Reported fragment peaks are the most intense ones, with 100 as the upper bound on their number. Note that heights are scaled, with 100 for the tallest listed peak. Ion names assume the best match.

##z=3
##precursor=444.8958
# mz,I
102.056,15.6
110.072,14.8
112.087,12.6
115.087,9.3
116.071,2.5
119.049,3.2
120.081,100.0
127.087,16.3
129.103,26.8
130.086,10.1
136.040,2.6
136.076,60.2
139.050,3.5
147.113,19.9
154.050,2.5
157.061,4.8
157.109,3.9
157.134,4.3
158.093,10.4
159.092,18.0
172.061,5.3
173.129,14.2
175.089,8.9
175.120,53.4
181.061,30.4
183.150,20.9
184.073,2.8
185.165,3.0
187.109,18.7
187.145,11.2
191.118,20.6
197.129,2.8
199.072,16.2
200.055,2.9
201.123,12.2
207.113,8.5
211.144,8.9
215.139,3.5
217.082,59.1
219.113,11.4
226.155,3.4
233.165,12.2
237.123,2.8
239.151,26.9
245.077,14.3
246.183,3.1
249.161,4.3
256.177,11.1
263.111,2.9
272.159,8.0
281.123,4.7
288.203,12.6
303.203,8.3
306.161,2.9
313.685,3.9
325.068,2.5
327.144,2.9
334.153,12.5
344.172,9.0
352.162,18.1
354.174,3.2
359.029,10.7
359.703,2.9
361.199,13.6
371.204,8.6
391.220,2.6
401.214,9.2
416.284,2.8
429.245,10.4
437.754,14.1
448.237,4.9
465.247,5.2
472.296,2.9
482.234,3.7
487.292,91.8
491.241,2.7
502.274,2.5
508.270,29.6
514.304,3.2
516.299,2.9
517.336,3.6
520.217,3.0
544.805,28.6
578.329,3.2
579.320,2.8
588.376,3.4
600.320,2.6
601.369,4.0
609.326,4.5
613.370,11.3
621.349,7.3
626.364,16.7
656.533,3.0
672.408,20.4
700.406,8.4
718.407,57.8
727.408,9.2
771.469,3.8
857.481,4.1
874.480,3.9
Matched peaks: 175.12: y1, 361.20: y2, 508.27: y3, 621.35: y4, 718.41: y5, 359.70: y5^2+, 437.75: y6^2+, 487.29: y7^2+, 544.81: y8^2+, 609.33: y9^2+, 245.08: b2, 157.11: y1-18, 158.09: y1-17, 344.17: y2-17, 491.24: y3-17, 857.48: y6-17, 429.25: y6-17^2+, 600.32: y9-18^2+, 217.08: a2, 183.15: internal PI-28, 211.14: internal PI, 256.18: internal VR, 306.16: internal FW-28, 334.15: internal FW, 371.20: internal DVR, 102.06: E immonium, 112.09: R-17 immonium, 120.08: F immonium, 159.09: W immonium
Best match: DEDVRPIFWR - 99%
Mods: none
Formula: C61H89N17O17
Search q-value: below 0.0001
Source protein: Methylenetetrahydrofolate reductase 1 (NCU07690, Q7S830)
Protein positions: 317-326
Taxon: Neurospora crassa

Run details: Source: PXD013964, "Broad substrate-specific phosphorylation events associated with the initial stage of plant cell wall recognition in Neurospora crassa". Sample from Neurospora crassa. Experimental condition: strain: FGSC 2489; genotype: wild type; medium: Vogel's salts, pre-grown on 2% sucrose; treatment: cellobiose; dose: 0.5%; time: 2 minute. Digestion was done with trypsin. Acquisition instrument: Q Exactive.